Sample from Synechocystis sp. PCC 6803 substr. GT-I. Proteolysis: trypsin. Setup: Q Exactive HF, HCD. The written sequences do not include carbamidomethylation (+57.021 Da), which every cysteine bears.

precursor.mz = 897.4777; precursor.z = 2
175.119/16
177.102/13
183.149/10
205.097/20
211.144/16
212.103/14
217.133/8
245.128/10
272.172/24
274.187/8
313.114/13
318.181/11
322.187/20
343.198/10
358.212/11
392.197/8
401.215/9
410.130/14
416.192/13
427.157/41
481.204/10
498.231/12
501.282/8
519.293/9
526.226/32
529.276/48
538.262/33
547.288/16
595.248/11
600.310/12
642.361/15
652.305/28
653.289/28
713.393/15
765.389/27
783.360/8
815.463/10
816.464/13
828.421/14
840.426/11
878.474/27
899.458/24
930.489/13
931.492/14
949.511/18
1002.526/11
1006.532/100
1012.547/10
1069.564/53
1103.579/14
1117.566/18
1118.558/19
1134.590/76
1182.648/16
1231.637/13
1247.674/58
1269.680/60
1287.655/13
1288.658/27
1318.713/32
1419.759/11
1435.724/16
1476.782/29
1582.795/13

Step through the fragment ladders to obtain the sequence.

In neutral form, the 2+ precursor at m/z 897.4777 has a mass of 1792.941 Da.

y series, read from the C-terminus, beginning at water plus a proton (19.018):
y1 175.119: +156.101 = R
y2 322.187: +147.068 = F
y4 538.262: +216.075 = a gap, perhaps D + T, or E + S
y5 652.305: +114.043 = N
y6 765.389: +113.084 = L/I
y7 878.474: +113.085 = L/I
y8 949.511: +71.037 = A
y9 1006.532: +57.021 = G
y10 1134.590: +128.058 = Q
y11 1247.674: +113.084 = L/I
y12 1318.713: +71.039 = A
y13 1419.759: +101.046 = T
y14 1476.782: +57.023 = G
From the final y ion to the full peptide (MH+): 317.17 = residues not identified by this step

Beginning at a proton (1.007), read the b ions from the N-terminus:
b2 205.097: +204.090 = a gap, perhaps F + G
b3 318.181: +113.084 = L/I
b 547.288: +229.107 = a gap, perhaps Q + T

These steps get as far as [gap 204.090]LGTALQGALLN[gap 216.075]FR, leaving the gaps open. L = Leu or Ile.

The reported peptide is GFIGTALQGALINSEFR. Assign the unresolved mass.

204.090: GF, 204.090 by calculation
216.075: SE, 216.075 by calculation
Its calculated mass is 1792.947 Da, and the precursor gives 1792.941.

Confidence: secure
Fragment annotation: 175.119 y1; 177.102 a2; 205.097 b2; 318.181 b3; 322.187 y2; 343.198 int. IGTA; 519.293 a6; 529.276 b6-H2O; 538.262 y4; 547.288 b6; 642.361 b7-H2O; 652.305 y5; 765.389 y6; 828.421 b9-NH3; 878.474 y7; 899.458 b10-NH3; 931.492 y8-H2O; 949.511 y8; 1006.532 y9; 1012.547 b11-NH3; 1117.566 y10-NH3; 1134.590 y10; 1247.674 y11; 1318.713 y12; 1419.759 y13; 1476.782 y14